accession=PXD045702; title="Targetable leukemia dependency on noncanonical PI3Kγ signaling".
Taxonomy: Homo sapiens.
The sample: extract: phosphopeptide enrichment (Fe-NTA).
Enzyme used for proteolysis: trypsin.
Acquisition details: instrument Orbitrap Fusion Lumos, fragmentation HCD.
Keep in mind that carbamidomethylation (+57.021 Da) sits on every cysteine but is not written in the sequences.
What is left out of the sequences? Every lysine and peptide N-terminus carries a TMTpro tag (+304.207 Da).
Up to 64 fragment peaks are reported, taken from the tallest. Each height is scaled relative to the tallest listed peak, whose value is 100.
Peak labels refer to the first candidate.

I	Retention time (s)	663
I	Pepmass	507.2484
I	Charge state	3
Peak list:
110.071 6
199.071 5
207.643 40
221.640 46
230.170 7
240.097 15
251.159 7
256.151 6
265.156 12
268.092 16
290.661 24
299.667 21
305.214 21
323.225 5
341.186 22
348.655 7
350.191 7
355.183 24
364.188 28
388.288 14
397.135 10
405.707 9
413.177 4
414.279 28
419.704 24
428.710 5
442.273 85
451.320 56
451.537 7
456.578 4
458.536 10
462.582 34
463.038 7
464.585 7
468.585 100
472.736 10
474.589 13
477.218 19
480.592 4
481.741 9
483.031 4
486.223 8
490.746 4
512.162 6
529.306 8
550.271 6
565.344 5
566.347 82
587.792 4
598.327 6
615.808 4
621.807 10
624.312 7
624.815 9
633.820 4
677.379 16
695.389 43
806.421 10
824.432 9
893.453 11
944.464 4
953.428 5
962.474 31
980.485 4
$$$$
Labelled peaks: 451.320: y1, 566.347: y2, 695.389: y3, 824.432: y4, 442.273: b1, 221.640: b1^2, 529.306: b2, 265.156: b2^2, 348.655: b3^2, 413.177: b4^2, 677.379: y3-H2O, 806.421: y4-H2O, 893.453: y5-H3PO4, 980.485: y6-H3PO4, 490.746: y6-H3PO4^2, 256.151: b2-H2O^2, 598.327: b3-H3PO4, 299.667: b3-H3PO4^2, 364.188: b4-H3PO4^2, 428.710: b5-H3PO4^2, 486.223: b6-H3PO4^2, 414.279: a1, 474.589: parent-H3PO4^3, 110.071: immonium H, 305.214: cleaved tag
Peptide call: HSS(+79.97)EEDK (confidence 99%)
Modifications: phosphorylation on S3; Formula: C48[13C]14H101N12[15N]4O25P; Precursor mass error: +1.4 ppm; Bonds covered: 6 of 6; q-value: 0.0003; Organism: Homo sapiens; Order not fixed by the main ion series: none